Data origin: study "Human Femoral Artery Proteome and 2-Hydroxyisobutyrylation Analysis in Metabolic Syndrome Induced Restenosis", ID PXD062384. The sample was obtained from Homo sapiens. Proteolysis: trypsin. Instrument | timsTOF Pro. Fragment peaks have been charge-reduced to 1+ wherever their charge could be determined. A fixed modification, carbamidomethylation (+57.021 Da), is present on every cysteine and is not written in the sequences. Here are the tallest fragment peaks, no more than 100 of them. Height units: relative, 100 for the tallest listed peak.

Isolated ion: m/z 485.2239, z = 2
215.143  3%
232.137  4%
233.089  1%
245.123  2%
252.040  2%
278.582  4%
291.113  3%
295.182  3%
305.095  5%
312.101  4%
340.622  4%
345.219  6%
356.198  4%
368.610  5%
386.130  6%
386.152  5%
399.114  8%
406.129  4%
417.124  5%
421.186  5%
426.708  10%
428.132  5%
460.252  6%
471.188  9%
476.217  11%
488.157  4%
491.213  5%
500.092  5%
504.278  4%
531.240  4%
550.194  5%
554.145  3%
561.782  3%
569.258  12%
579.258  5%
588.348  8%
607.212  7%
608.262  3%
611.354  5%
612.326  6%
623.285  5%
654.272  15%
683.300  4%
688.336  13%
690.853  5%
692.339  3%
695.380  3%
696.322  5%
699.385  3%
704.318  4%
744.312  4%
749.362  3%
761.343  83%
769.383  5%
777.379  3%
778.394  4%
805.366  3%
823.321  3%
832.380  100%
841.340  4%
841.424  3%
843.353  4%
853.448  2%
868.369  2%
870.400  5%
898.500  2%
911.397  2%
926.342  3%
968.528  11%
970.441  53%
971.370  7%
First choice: HAGEDDLGR
Confidence: firm, 99%
PTMs: none
Monoisotopic mass: 968.4312 Da
Mass error: +2.1 ppm
Cleavages seen: 6 of 8
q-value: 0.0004
Taxon: Homo sapiens
Neutral mass: 968.433 Da
Assigned peaks:
232.137 y2
345.219 y3
417.124 internal GEDD
460.252 y4
476.217 precursor-18^2+
607.212 b6-18
704.318 y6
744.312 y7-17
761.343 y7
832.380 y8